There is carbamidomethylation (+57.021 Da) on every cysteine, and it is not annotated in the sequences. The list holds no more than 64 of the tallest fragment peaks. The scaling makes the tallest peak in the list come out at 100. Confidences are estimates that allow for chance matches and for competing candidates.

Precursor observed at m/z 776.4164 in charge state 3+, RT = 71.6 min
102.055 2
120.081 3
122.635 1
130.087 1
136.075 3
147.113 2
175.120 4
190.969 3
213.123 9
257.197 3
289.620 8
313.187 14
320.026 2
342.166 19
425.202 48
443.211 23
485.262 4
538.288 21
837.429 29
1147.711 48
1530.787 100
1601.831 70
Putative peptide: (fo)-LAETLVAAPSKTEEEVKNLEK
Confidence in the match: weak
Fragment assignments: {"immonium E": 102.055, "y1-NH3": 130.087, "y1": 147.113, "b2": 213.123, "int(PSK)": 313.187, "b3": 342.166, "b4-H2O": 425.202, "b4": 443.211, "b5-H2O": 538.288, "y13": 1530.787, "y14": 1601.831}

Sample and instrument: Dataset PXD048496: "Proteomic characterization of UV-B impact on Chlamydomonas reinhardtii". Biological source: Chlamydomonas reinhardtii. Cells disrupted with glass beads; membrane-enriched pellet solubilized in SDS/Laemmli, stacked in NuPAGE gel, in-gel trypsin digestion; nanoLC-MS/MS on a C18 column with 120-min gradient, Q Exactive HF, label-free. Conditions of this sample: material: cells, membrane-enriched pellet; treatment: UV-B; time: 16 h; medium: High Salt Medium. Digested with trypsin. Mass spectrometer: Q Exactive HF.